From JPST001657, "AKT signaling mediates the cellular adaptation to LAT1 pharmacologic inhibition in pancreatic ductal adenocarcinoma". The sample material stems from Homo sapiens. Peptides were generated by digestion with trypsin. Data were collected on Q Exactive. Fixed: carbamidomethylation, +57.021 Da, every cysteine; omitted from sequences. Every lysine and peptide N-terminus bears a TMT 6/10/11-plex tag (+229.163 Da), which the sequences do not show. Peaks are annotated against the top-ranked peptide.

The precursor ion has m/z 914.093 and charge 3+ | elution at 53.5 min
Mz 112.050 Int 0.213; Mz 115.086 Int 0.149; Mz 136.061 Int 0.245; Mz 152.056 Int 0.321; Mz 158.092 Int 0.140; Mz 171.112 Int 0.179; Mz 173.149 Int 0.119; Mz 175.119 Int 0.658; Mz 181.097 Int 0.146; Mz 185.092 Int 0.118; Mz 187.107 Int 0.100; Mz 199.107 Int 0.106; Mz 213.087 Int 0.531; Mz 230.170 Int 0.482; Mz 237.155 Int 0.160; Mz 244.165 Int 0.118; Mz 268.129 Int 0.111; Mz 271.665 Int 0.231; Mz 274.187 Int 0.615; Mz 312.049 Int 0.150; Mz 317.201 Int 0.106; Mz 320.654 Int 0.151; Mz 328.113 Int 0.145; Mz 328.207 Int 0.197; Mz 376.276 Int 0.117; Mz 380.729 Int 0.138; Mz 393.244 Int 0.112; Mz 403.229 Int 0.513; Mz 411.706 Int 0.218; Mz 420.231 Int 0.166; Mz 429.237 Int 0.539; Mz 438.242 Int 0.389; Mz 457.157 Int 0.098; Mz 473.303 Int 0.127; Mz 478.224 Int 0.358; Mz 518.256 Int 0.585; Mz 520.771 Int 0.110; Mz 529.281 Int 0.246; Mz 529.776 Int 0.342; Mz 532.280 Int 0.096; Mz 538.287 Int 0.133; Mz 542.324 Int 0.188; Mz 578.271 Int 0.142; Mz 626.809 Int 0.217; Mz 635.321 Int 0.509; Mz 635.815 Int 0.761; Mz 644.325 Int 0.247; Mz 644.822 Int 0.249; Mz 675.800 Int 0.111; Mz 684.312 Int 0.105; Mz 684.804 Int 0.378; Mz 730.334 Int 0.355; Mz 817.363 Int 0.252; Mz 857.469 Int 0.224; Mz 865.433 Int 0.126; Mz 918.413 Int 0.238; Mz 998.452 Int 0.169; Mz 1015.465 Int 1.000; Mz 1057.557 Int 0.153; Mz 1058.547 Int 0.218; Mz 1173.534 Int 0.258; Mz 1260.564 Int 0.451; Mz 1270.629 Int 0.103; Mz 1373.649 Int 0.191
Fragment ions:
* 1015.465 = y9
* 175.119 = y1
* 274.187 = y2
* 518.256 = y4
* 213.087 = int PD
* 403.229 = y3
* 635.321 = b10-98^2
* 230.170 = tag ion
* 1260.564 = y12
* 730.334 = y6
* 1173.534 = y11
* 817.363 = y7
* 529.281 = b8-98^2
* 918.413 = y8
* 271.665 = b3-98^2
* 411.706 = b5-18^2
* 328.207 = b4-98^2
* 1373.649 = y13
* 542.324 = b3-98
* 171.112 = int TP-28
* 237.155 = b2^2
* 1057.557 = b8-98
* 320.654 = b3^2
* 181.097 = int TP-18
* 328.113 = int PDD
* 578.271 = b8^2
* 158.092 = y1-17
* 473.303 = b2
* 185.092 = int SP
* 675.800 = b10-17^2
* 317.201 = b1
* 199.107 = int TP
* 684.312 = b10^2
* 457.157 = int PDDE
First choice: SRS(ph)LSNSNPDISGTPTSPDDEVR
How sure: high, 95%
Modifications: phosphorylation on S3
Calculated monoisotopic mass: 2739.2552 Da
Protein's organism: Homo sapiens
Measured neutral mass: 2739.257 Da